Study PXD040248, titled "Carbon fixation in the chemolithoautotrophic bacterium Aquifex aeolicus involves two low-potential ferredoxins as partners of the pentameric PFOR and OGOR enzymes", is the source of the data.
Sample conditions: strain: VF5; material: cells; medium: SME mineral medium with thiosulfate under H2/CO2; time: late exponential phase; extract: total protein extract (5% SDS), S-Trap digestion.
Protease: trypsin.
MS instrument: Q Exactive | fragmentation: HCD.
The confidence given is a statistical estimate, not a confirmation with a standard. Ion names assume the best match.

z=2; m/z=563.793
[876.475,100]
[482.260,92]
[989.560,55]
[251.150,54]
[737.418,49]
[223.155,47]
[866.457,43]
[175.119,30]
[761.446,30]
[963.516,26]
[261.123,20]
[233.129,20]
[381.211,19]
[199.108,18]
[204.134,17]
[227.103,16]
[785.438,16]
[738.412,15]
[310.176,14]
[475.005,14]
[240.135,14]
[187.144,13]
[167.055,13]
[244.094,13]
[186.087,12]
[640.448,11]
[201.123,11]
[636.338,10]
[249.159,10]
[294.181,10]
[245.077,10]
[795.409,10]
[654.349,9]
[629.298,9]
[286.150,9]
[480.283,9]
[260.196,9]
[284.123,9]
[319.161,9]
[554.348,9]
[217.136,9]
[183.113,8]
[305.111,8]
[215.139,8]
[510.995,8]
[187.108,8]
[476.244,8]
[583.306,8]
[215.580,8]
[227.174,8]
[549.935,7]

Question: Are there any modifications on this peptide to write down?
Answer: No, none to report.

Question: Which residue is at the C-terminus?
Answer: Lysine, written K.

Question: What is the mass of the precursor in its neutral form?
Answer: 1125.571 Da, from (m/z − 1.00728) × 2.

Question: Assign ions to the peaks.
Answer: y2+ 310.176; y3+ 381.211; y4+ 480.283; y7+ 737.418; y8+ 866.457; y9+ 963.516; y9++ 482.260; b2+ 261.123; b6-H2O+ 629.298; a2+ 233.129; internal PEG 284.123; internal PEGTVV 583.306

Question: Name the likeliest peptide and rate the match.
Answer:
  YPEGTVVAYK (99%)

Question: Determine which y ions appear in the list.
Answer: y2, y3, y4, y7, y8 and y9.

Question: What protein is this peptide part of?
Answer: Class I SAM-dependent methyltransferase (aq_622, O66873), residues 215 to 224.

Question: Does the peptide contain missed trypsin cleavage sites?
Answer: The peptide contains none.

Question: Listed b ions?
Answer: b2.